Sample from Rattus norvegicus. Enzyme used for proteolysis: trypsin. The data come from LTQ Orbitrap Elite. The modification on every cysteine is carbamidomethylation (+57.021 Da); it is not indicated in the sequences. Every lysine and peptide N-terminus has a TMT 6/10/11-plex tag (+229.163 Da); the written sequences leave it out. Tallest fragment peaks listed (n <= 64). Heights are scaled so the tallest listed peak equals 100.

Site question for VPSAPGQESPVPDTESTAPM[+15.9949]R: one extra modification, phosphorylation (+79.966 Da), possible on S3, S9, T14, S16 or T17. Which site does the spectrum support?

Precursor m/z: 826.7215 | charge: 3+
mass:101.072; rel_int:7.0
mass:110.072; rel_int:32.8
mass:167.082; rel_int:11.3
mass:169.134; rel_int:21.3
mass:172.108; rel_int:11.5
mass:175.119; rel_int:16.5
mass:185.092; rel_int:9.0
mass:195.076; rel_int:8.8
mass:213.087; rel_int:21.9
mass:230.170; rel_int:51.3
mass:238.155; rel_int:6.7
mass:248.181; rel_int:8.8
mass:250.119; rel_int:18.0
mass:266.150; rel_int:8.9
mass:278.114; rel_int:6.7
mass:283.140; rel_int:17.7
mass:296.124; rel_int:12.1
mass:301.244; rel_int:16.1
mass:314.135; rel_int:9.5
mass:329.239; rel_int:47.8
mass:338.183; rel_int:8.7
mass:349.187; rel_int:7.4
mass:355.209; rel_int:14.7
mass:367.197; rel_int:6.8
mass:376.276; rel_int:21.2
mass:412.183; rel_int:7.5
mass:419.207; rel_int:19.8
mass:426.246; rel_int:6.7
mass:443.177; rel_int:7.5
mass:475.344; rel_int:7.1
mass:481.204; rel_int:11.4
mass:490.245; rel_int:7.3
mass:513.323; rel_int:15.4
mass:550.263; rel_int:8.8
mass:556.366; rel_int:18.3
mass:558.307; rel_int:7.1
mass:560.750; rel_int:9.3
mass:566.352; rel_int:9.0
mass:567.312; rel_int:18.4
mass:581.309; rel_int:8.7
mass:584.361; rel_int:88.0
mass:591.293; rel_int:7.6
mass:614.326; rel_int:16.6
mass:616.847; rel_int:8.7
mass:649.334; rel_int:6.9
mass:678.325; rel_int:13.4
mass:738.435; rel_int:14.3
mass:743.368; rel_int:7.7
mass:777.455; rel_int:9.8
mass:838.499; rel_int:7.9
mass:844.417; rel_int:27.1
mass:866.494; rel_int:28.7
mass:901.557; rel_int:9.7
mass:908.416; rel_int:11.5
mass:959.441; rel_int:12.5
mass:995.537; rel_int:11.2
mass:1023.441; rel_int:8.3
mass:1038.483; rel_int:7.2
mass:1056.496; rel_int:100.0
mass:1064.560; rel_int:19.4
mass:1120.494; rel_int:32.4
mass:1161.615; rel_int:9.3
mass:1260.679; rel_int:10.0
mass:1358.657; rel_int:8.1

Ion(s) y10++ at 560.750, y8 at 908.416 and y10 at 1120.494: match for S9, no match for T14. The assignment to S9 agrees with b3 at 513.323, b4 at 584.361 and b7 at 866.494, while the assignment to S3 does not. Compatible with y6 at 678.325, y8 at 908.416 and y10 at 1120.494: S9. Not compatible: S16. The modification sits at S9, so the peptide is VPSAPGQES[+79.9663]PVPDTESTAPM[+15.9949]R.

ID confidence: 0.99
Assigned peaks: 101.072 [imm. Q]; 175.119 [y1]; 230.170 [tag ion]; 283.140 [int(PGQ)]; 296.124 [int(PDT-H2O)]; 301.244 [a1]; 314.135 [int(PDT)]; 329.239 [b1]; 355.209 [y3-CH4SO]; 412.183 [int(PGQE)]; 419.207 [y3]; 426.246 [y4-CH4SO]; 443.177 [int(PDTE)]; 490.245 [y4]; 513.323 [b3]; 556.366 [a4]; 560.750 [y10++]; 566.352 [b4-H2O]; 584.361 [b4]; 591.293 [y5]; 614.326 [y6-CH4SO]; 678.325 [y6]; 738.435 [b6]; 743.368 [y7-CH4SO]; 838.499 [a7]; 844.417 [y8-CH4SO]; 866.494 [b7]; 908.416 [y8]; 959.441 [y9-CH4SO]; 995.537 [b8]; 1023.441 [y9]; 1056.496 [y10-CH4SO]; 1064.560 [b9-H3PO4]; 1120.494 [y10]; 1161.615 [b10-H3PO4]; 1260.679 [b11-H3PO4]; 1358.657 [b11]